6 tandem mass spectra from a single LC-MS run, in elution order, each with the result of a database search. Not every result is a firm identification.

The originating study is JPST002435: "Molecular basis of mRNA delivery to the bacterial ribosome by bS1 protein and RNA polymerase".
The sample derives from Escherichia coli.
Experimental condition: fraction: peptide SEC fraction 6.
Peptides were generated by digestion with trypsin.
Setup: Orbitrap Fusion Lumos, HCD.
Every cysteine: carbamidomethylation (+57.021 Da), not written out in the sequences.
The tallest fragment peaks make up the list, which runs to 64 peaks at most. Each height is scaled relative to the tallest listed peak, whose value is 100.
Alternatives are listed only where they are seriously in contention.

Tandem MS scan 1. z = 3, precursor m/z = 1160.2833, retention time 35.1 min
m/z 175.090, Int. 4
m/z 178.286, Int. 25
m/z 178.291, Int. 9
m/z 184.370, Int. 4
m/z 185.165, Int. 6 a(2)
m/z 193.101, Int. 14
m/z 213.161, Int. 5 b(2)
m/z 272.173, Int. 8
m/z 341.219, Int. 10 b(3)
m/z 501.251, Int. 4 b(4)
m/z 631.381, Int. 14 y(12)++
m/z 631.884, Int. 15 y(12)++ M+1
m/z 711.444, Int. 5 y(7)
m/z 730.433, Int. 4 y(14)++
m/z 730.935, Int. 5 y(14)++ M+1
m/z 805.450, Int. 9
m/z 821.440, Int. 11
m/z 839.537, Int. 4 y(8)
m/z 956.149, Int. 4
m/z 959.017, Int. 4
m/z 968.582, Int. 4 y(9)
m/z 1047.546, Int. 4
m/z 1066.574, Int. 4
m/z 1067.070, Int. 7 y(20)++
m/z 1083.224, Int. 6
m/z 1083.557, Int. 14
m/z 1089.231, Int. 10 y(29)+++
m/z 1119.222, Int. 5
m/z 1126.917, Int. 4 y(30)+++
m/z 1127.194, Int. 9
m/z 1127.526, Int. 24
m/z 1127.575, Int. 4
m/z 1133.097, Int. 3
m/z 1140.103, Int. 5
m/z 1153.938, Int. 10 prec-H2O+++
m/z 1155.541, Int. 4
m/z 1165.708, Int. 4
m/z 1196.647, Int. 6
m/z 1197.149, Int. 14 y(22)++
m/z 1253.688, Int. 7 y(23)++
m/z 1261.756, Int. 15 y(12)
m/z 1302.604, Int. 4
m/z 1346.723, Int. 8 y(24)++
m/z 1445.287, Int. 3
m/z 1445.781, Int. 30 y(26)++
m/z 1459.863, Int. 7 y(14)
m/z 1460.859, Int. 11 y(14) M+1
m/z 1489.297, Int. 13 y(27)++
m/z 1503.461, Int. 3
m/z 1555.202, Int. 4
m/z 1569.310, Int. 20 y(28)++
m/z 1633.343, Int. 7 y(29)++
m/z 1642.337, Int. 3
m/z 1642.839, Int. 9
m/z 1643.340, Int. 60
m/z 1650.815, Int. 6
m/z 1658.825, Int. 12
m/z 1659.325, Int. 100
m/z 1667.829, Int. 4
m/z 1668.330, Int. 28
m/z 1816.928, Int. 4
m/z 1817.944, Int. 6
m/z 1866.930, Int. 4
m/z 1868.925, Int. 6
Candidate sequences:
1) VLQCSPTWILFGDEDKQ(+0.98)PTPPVEKPVALSPK isolated at M+1, 60%
2) VLQCSPTWILFGDEDKQPTPPVEKPVALSPK isolated at M+2, 30%
The extra dalton could be deamidation or an isotope peak.

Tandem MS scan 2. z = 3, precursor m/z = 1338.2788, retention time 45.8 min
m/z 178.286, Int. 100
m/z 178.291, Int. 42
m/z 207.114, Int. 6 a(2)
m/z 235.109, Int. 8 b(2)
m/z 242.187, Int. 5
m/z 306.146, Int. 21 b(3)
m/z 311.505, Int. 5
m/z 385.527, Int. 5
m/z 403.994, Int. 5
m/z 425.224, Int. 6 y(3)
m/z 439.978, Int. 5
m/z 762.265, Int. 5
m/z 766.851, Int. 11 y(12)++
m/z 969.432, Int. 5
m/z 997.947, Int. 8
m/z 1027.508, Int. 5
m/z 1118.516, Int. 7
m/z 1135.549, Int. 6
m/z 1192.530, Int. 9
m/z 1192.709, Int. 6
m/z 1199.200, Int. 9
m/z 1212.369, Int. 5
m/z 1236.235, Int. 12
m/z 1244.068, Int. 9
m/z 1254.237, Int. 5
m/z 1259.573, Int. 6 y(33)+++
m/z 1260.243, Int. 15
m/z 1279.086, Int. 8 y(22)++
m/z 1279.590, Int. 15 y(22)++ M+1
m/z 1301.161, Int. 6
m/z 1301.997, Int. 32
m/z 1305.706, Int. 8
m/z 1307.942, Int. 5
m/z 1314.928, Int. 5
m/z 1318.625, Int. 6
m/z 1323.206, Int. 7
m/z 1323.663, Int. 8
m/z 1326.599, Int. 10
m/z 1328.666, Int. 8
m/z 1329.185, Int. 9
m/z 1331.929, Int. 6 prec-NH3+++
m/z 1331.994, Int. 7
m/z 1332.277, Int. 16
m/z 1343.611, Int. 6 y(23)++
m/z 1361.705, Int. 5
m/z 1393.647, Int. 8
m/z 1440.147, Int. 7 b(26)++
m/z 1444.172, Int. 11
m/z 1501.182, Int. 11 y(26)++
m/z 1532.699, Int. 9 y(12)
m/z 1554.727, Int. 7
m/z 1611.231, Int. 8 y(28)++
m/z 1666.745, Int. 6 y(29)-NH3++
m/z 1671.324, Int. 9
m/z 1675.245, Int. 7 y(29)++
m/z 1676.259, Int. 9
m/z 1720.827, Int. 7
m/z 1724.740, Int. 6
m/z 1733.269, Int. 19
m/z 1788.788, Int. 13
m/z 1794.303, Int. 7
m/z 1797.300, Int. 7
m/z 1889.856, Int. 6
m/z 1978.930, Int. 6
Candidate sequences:
1) AYALQDQGYDTVEANHQLGFAADERDFTLCADMFK isolated at M+2, 70%
2) AYALQDQ(+0.98)GYDTVEANHQLGFAADERDFTLCADMFK isolated at M+1, 10%
The extra dalton could be deamidation or an isotope peak.

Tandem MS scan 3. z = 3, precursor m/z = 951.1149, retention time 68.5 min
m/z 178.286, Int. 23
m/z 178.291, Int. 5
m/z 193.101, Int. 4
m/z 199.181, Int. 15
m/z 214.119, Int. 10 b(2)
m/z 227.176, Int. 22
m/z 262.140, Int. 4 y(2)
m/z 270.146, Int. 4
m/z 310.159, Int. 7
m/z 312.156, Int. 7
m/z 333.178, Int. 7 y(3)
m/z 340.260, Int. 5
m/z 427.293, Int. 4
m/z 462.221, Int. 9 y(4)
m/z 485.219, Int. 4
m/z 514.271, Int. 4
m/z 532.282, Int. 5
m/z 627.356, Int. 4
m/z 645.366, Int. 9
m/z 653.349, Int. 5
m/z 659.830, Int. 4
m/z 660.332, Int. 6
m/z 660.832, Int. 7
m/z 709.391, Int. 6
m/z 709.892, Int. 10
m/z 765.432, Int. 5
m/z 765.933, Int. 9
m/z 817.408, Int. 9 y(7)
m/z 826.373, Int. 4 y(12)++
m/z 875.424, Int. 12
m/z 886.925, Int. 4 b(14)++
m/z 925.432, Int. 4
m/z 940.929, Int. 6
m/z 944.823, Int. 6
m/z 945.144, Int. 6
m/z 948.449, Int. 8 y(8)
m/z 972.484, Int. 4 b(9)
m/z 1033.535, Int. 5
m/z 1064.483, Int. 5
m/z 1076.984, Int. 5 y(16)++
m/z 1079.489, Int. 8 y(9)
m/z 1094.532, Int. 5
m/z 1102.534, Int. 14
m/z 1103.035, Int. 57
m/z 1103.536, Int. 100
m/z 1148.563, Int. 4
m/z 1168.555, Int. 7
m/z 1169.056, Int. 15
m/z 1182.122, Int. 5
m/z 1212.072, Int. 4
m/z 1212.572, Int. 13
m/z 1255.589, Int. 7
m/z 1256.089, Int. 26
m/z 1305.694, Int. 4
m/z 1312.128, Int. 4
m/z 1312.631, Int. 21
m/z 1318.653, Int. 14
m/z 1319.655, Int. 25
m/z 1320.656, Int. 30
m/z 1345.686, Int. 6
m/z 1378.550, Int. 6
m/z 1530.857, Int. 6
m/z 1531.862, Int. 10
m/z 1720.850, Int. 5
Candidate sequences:
1) VNVGDTLCIVEAM(+15.99)K(+226.08)MMNQIEADK, 30%

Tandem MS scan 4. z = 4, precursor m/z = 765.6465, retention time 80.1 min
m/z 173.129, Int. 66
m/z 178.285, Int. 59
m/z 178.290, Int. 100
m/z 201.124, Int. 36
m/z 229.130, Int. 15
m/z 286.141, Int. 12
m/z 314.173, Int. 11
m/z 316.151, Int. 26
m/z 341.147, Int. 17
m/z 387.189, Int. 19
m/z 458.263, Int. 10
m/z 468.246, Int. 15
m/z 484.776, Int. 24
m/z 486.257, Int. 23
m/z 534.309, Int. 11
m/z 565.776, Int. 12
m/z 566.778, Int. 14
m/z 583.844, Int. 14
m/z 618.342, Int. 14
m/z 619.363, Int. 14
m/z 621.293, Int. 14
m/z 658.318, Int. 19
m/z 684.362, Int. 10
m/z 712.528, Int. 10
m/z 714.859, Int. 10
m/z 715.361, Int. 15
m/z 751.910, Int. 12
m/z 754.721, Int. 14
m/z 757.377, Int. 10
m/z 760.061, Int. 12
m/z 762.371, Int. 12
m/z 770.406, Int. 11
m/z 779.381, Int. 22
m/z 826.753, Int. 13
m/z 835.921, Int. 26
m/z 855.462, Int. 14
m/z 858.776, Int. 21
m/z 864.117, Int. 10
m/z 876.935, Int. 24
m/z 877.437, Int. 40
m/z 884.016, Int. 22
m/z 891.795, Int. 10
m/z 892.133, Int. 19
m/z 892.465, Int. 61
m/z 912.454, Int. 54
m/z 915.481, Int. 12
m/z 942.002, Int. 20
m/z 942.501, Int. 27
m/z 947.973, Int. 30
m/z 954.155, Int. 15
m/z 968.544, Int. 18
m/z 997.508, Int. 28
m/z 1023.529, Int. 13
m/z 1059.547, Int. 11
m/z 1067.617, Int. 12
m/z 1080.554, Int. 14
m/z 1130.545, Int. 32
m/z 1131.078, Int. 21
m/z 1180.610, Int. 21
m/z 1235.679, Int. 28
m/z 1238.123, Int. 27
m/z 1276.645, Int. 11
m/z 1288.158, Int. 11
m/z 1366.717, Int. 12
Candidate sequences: none found

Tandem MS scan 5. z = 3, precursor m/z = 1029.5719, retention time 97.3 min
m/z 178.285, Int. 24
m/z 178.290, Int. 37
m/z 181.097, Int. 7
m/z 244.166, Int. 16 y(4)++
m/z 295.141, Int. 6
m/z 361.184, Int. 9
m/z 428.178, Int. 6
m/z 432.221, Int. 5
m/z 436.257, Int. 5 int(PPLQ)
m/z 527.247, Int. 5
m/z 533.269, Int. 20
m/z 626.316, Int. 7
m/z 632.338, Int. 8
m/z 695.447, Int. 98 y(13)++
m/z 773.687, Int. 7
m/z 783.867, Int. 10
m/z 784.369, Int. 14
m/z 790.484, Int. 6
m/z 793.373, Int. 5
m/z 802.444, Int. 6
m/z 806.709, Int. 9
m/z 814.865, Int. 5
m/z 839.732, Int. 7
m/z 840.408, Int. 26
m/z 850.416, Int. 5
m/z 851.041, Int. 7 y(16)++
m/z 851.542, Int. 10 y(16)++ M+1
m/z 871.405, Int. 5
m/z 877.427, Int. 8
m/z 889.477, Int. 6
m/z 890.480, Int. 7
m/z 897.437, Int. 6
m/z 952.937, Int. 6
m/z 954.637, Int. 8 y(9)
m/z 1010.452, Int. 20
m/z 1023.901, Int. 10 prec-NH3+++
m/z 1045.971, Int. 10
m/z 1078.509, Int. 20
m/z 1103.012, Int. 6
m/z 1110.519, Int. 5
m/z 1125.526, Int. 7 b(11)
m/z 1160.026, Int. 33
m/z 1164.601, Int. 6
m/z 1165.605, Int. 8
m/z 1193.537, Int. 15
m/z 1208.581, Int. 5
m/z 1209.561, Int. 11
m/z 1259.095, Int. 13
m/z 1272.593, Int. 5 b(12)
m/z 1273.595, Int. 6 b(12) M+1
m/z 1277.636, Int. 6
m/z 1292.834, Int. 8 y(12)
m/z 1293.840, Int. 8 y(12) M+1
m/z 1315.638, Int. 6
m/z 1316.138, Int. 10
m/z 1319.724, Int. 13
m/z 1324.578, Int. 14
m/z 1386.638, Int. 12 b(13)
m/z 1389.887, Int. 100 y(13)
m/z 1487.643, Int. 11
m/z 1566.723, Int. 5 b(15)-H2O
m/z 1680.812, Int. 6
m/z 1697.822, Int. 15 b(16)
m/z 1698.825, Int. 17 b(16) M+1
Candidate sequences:
1) IFSGSYAE(+14.02)NAAFNPTLPPLQGALILLNLK, 35%

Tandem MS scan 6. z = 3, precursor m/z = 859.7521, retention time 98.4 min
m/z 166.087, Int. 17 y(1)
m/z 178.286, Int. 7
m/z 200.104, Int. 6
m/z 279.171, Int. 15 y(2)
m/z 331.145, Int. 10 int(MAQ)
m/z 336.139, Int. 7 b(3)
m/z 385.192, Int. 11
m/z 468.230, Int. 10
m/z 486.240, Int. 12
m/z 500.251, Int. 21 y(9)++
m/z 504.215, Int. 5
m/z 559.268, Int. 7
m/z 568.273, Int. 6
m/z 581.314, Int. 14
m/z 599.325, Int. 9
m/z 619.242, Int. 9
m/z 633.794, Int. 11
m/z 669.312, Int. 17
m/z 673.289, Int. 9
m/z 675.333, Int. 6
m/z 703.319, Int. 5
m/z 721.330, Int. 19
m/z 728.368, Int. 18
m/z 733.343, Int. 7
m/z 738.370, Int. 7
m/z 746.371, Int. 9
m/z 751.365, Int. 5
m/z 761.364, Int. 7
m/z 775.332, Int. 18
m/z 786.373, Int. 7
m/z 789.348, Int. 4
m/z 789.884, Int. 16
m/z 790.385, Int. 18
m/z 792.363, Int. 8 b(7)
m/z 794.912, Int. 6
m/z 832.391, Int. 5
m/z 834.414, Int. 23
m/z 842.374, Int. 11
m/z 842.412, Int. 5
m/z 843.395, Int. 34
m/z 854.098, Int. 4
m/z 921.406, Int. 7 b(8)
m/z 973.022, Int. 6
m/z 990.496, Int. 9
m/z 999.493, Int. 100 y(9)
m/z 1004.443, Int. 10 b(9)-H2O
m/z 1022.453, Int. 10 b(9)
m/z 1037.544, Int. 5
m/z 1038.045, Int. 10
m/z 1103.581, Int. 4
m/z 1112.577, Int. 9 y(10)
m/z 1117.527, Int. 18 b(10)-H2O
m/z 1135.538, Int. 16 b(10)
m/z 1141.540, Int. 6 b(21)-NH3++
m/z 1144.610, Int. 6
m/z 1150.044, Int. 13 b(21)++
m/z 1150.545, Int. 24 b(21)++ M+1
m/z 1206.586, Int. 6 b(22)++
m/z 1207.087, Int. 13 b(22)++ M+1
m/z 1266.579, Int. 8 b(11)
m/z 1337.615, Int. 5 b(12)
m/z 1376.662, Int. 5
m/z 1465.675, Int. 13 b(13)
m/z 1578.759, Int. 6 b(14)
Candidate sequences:
1) MGFIEDVETIMAQIPEGHQTALF, 99%